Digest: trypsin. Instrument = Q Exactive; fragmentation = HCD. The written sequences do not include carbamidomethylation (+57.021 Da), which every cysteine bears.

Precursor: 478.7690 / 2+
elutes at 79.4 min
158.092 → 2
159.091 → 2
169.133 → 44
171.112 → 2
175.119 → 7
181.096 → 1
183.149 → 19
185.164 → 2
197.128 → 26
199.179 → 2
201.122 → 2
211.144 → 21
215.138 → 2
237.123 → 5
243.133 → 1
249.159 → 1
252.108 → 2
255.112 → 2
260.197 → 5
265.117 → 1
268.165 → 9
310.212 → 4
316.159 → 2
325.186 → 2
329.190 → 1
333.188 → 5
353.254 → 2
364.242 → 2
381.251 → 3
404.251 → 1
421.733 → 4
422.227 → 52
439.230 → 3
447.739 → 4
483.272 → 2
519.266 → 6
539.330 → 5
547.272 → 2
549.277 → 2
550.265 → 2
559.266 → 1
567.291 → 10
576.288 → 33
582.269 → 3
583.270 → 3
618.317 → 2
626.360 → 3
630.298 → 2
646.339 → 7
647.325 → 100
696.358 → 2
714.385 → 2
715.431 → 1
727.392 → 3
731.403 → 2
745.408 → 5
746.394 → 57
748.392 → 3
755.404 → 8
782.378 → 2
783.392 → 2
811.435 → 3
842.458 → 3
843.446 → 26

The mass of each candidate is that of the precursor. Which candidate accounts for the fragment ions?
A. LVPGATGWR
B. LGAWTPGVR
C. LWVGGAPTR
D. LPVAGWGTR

LPVAGWGTR, labeled D.

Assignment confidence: 99%
Peak identities: y1-NH3 at 158.09, Imm-W at 159.09, PV-CO internal at 169.13, VA internal at 171.11, y1 at 175.12, a2 at 183.15, PV internal at 197.13, b2 at 211.14, PVA internal at 268.17, b3 at 310.21, y3-NH3 at 316.16, PVAG internal at 325.19, y3 at 333.19, a4 at 353.25, b4 at 381.25, y8 2+ at 422.23, y4 at 519.27, y5-NH3 at 559.27, y5 at 576.29, y6-NH3 at 630.30, y6 at 647.33, y7 at 746.39, y8 at 843.45